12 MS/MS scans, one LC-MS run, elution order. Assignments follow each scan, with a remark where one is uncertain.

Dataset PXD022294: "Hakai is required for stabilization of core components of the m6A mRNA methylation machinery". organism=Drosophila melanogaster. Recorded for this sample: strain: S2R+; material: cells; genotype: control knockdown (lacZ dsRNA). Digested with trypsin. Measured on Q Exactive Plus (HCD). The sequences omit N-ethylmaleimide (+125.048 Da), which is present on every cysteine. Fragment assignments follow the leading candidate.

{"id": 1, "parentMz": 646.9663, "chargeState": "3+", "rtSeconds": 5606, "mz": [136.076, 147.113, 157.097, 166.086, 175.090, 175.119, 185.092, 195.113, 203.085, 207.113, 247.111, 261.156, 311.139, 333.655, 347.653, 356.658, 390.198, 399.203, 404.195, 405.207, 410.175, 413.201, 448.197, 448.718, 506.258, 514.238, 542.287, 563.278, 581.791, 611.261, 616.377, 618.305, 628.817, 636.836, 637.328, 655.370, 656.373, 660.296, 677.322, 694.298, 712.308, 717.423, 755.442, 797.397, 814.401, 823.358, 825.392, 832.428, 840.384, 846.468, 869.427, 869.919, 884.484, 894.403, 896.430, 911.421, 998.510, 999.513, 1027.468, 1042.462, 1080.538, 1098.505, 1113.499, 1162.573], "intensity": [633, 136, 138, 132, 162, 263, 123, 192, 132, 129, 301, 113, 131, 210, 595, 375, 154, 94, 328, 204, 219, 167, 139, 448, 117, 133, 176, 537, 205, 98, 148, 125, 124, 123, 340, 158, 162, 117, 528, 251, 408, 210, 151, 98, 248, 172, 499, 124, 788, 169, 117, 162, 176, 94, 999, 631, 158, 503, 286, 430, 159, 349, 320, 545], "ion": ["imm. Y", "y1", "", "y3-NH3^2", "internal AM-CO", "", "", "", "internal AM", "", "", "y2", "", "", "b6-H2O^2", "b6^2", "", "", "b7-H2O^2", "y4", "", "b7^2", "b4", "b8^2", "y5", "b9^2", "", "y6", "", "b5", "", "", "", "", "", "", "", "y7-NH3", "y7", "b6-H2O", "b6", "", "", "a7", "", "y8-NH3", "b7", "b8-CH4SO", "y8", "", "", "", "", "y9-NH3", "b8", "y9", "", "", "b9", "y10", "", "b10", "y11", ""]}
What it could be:
#1 RSGM(ox)YTIAMAYNGTGSNK picked at isotope +1: confident, 99%
Matched intensity: 63%; Bonds covered: 13 of 17; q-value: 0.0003; Taxon: Drosophila melanogaster; Measured neutral mass: 1937.877 Da (M+1 peak)

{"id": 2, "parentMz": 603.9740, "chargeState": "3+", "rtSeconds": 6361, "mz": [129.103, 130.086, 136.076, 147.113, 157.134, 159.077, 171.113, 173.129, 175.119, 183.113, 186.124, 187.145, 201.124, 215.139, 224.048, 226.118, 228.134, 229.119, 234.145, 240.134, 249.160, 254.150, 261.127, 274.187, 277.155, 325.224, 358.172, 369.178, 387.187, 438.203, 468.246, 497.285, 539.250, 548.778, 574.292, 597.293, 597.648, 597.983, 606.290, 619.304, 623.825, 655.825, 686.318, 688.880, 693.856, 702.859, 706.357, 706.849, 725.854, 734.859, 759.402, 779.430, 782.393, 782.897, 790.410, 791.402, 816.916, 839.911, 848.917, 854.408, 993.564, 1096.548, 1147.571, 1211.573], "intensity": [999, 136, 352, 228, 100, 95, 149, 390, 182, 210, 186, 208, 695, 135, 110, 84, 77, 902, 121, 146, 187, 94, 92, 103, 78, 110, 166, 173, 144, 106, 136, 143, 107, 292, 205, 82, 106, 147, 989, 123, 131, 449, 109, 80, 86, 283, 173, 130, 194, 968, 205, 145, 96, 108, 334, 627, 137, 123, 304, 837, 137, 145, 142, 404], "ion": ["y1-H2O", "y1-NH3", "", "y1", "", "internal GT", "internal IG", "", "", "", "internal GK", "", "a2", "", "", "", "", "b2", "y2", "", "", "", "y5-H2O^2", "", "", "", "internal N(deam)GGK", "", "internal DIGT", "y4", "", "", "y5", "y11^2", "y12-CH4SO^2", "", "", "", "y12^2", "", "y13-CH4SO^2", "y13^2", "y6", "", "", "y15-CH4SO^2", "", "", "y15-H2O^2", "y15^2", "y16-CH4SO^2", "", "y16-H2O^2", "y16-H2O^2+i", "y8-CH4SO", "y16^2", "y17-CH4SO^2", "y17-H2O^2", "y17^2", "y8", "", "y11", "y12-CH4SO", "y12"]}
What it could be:
#1 IDIGTVN(deam)GGKPAFTGM(ox)SK: confident, 99%
Precursor mass error: +1.3 ppm; Matched intensity: 73%; Bonds covered: 12 of 17; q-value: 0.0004; Taxon: Drosophila melanogaster; Measured neutral mass: 1808.900 Da

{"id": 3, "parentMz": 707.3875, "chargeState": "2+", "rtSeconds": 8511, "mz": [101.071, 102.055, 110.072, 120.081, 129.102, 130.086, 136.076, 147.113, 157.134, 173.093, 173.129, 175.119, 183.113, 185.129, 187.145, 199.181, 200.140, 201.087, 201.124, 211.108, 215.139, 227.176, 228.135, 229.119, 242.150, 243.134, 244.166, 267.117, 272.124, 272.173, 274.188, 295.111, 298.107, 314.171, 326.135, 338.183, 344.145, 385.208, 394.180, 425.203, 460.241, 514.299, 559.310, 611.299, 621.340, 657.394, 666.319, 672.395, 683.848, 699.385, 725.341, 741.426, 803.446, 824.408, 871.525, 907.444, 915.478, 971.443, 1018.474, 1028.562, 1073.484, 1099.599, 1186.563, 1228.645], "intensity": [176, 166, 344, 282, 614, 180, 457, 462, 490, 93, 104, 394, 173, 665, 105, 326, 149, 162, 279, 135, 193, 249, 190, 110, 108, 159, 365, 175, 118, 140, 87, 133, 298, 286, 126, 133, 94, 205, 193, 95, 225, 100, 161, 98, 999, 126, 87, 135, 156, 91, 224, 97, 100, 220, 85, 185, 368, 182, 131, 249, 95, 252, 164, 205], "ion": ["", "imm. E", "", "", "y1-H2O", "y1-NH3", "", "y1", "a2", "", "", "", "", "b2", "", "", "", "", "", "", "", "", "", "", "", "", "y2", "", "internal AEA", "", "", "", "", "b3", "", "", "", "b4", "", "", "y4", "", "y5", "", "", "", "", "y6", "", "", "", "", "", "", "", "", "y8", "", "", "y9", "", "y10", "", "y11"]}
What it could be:
#1 LAEALNELVSEPK picked at isotope +1: confident, 99%
Matched intensity: 37%; Bonds covered: 9 of 12; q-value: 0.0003; Taxon: Drosophila melanogaster; Measured neutral mass: 1412.760 Da (M+1 peak)

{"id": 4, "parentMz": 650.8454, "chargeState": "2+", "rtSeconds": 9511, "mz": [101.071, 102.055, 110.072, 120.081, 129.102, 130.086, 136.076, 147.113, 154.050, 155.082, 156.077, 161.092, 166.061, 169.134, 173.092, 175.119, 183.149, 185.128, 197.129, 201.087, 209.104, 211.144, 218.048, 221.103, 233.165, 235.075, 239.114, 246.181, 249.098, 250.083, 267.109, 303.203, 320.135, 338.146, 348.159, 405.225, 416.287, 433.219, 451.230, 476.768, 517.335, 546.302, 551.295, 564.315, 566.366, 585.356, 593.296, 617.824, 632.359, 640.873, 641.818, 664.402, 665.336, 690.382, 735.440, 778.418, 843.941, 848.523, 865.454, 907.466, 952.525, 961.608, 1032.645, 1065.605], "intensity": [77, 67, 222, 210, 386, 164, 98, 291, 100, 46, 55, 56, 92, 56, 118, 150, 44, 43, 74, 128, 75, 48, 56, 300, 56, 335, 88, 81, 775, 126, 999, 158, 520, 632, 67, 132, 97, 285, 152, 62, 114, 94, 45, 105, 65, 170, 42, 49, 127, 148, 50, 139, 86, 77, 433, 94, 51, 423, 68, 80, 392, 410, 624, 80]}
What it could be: no reliable match
Measured neutral mass: 1299.676 Da

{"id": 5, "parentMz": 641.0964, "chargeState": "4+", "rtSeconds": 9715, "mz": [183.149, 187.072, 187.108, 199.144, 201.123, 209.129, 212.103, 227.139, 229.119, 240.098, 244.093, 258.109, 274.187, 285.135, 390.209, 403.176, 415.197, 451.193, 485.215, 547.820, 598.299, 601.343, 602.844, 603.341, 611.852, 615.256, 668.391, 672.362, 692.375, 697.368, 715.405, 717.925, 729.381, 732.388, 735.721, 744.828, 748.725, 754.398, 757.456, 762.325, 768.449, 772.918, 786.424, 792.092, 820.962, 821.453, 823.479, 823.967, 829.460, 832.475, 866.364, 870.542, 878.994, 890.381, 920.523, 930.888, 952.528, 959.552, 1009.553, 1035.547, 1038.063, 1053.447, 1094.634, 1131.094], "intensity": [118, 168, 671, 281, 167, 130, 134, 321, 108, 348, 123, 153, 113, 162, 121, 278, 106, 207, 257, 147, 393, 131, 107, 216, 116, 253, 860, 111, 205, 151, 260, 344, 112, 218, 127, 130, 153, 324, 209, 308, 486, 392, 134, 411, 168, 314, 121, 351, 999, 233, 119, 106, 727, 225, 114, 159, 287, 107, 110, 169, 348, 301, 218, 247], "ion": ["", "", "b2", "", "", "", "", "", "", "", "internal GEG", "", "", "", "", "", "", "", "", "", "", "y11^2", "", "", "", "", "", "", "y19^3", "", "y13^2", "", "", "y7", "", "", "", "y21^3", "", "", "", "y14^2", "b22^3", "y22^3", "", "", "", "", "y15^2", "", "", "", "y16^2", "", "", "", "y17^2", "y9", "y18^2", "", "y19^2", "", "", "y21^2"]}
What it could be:
#1 SVLGEGNFVLDVENKKVSLEQAGK picked at isotope +1: confident, 99%
Matched intensity: 36%; Bonds covered: 13 of 23; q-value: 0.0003; Measured neutral mass: 2560.356 Da (M+1 peak)

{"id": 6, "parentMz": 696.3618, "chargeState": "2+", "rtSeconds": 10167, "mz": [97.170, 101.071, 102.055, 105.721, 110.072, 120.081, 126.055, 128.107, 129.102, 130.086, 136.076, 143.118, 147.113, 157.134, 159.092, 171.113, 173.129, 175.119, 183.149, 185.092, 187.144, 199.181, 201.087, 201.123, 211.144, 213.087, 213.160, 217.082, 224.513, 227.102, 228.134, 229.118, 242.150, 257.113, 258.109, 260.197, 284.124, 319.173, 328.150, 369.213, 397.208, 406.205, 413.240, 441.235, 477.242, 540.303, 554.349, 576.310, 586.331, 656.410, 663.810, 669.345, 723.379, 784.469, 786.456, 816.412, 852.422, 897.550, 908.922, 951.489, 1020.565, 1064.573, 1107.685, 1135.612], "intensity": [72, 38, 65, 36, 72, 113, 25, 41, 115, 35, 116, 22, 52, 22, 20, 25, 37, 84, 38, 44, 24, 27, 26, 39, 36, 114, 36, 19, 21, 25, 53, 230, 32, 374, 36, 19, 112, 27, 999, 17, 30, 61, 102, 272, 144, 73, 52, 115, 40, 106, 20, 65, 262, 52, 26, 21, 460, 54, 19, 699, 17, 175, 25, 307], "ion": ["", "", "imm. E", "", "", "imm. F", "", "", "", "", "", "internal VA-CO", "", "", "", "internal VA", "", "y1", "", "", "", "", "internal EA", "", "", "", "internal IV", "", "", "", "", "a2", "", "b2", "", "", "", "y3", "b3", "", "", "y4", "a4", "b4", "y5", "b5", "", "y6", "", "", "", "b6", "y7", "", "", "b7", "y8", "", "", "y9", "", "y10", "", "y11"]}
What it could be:
#1 (+26)-TEAIVEFVASGSR: probable, 85%
Precursor mass error: -0.1 ppm; Matched intensity: 73%; Bonds covered: 10 of 12; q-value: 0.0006; Taxon: Drosophila melanogaster; Measured neutral mass: 1390.709 Da

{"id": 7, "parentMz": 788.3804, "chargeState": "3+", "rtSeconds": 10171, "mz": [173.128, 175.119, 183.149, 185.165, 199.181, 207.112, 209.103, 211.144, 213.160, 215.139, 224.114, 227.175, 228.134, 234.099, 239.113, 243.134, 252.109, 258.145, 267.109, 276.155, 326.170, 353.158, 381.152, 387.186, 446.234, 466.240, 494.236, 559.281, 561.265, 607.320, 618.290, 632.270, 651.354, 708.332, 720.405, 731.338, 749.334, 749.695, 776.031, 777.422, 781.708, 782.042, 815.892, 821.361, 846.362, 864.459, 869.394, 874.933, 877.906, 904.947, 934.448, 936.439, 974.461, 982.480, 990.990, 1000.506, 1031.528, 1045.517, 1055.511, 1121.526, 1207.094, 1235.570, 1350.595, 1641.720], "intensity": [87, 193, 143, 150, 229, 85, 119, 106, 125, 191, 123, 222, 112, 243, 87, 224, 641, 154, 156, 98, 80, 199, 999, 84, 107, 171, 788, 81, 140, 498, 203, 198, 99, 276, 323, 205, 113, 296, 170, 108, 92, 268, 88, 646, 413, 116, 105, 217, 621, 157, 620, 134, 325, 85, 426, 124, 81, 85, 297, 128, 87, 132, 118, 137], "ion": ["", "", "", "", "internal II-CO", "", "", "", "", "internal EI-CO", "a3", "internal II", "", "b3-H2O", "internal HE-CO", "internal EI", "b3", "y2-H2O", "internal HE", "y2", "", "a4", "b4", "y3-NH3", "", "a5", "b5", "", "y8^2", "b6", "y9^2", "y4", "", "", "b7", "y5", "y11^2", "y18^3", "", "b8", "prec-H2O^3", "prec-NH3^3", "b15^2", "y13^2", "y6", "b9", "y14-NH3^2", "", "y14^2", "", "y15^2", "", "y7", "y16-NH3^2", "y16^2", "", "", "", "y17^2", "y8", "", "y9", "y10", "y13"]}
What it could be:
#1 GGHEIILGSFDNFKDVCQEK picked at isotope +2: confident, 99%
Matched intensity: 80%; Bonds covered: 16 of 19; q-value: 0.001; Taxon: Drosophila melanogaster; Measured neutral mass: 2362.119 Da (M+2 peak)

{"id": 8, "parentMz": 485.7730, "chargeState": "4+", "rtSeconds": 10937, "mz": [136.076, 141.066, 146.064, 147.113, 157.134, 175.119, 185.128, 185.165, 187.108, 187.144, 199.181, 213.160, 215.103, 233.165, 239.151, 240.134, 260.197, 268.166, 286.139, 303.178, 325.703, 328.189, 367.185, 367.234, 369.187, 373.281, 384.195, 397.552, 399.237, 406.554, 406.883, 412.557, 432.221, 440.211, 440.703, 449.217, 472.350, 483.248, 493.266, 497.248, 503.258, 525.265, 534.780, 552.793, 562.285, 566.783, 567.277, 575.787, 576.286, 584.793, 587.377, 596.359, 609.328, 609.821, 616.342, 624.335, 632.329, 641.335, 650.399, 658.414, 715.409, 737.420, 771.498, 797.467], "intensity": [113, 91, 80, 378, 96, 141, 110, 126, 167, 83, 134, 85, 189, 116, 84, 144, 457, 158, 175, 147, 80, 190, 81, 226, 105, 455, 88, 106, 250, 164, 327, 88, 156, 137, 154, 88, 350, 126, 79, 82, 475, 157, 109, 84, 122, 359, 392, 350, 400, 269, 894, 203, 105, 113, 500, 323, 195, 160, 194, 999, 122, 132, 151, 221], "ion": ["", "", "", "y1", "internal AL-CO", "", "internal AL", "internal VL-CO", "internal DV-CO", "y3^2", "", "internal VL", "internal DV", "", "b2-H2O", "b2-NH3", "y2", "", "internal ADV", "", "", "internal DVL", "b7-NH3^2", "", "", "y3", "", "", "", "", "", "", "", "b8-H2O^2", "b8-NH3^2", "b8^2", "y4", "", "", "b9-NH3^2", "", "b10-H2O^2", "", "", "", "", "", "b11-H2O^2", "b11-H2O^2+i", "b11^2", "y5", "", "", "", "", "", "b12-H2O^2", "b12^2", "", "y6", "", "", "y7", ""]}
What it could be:
#1 QKDGALHM(ox)IGTLADVLLK picked at isotope +1: probable, 90%
Matched intensity: 54%; Bonds covered: 8 of 17; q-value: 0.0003; Taxon: Drosophila melanogaster; Measured neutral mass: 1939.063 Da (M+1 peak)

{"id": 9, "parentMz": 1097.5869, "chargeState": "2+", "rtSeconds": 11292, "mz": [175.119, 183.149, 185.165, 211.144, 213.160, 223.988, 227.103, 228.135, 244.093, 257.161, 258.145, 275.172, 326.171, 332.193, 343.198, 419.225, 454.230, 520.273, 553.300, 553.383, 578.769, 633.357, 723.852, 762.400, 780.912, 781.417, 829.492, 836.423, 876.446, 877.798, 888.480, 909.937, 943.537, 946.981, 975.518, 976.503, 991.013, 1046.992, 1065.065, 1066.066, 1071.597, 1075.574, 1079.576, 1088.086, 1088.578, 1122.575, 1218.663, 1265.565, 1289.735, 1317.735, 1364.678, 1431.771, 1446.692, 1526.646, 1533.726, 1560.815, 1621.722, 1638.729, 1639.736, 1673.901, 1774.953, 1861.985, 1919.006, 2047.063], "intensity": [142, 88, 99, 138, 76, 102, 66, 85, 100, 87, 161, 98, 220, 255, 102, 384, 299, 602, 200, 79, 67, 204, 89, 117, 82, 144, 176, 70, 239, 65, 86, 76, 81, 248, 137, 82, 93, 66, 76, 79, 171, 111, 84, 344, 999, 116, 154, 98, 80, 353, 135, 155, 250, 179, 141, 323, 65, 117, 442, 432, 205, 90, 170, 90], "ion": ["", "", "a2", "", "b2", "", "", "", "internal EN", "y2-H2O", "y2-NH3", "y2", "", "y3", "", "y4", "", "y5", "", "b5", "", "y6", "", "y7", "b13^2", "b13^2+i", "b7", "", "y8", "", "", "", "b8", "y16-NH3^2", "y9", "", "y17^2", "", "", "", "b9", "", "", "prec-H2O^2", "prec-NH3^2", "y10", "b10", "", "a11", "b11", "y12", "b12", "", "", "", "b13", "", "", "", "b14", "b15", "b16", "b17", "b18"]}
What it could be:
#1 IVALRFENQFVNEITSGQK picked at isotope +1: confident, 99%
Matched intensity: 66%; Bonds covered: 14 of 18; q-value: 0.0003; Measured neutral mass: 2193.159 Da (M+1 peak)

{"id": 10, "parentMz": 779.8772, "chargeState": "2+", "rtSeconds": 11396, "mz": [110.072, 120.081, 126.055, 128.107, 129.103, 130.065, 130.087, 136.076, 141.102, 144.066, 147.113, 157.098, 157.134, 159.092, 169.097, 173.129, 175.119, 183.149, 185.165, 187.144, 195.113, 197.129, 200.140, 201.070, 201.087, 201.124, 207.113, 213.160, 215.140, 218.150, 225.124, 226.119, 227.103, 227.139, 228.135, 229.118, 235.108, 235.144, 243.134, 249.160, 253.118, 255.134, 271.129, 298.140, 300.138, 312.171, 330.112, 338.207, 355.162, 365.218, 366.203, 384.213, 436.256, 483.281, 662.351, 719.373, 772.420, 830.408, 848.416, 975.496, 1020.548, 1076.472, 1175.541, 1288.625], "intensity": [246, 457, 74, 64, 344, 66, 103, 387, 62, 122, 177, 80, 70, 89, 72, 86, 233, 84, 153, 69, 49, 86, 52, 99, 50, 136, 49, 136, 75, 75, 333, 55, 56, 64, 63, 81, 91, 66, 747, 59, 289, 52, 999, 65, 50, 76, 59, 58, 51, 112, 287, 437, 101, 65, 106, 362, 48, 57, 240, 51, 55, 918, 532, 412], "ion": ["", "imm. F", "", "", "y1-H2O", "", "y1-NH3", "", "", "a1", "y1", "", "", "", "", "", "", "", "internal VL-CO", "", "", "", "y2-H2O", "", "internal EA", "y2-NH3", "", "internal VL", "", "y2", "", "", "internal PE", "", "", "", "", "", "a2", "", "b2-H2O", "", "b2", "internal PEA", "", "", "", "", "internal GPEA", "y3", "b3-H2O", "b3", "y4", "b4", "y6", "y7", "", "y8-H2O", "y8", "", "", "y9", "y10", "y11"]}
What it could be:
#1 (ac)-EVLVCEGPEAFAK: likely, 75%
Measured neutral mass: 1557.740 Da

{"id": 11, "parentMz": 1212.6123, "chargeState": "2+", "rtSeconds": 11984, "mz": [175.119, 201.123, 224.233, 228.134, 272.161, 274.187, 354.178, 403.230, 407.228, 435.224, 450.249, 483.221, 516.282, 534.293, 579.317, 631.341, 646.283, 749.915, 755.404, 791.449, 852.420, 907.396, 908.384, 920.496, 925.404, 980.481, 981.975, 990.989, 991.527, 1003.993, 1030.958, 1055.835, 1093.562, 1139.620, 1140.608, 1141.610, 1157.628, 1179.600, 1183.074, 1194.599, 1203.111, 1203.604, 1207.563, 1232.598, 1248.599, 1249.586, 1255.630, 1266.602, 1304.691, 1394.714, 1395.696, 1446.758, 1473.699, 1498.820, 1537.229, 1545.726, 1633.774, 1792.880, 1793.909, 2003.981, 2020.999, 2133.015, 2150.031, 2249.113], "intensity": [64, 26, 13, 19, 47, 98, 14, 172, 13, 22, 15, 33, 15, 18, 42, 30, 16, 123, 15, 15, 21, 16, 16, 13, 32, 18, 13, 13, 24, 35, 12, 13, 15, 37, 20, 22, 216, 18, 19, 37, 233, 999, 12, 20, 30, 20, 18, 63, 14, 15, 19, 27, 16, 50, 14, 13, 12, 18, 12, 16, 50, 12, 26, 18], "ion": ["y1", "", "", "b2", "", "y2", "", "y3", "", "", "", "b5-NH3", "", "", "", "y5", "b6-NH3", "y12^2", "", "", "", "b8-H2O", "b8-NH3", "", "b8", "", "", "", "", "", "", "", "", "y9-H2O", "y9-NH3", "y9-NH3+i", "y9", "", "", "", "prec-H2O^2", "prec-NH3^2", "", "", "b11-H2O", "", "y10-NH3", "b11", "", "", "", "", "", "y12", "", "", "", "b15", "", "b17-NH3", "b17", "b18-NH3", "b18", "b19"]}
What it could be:
#1 QVSQGYFDILDQRIELDEVR picked at isotope +1: probable, 90%
Matched intensity: 78%; Bonds covered: 7 of 19; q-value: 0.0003; Taxon: Drosophila melanogaster; Measured neutral mass: 2423.210 Da (M+1 peak)

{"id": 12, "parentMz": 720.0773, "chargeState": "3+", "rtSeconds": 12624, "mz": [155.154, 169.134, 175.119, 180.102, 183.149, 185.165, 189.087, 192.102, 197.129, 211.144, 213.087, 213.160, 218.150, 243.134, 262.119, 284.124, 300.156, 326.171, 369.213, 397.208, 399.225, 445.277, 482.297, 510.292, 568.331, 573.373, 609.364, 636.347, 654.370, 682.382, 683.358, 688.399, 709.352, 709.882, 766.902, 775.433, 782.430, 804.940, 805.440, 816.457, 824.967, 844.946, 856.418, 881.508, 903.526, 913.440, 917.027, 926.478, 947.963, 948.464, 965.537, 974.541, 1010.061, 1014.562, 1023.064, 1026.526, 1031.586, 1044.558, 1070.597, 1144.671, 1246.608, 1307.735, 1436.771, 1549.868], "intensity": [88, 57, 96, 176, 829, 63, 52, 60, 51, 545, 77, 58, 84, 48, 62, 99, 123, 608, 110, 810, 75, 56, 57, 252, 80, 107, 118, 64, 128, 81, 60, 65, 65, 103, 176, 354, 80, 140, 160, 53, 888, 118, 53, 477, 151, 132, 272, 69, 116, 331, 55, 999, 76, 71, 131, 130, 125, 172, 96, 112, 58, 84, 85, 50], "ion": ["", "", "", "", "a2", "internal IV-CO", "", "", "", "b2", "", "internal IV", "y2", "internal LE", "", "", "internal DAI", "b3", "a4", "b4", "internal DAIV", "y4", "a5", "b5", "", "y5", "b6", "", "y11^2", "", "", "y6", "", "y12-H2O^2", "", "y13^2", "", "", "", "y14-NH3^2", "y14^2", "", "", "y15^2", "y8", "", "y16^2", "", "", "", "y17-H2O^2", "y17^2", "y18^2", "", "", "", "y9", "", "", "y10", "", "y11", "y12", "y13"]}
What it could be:
#1 (+26)-IADAIVLEYLQSKDKNLAK: likely, 70%
Measured neutral mass: 2157.210 Da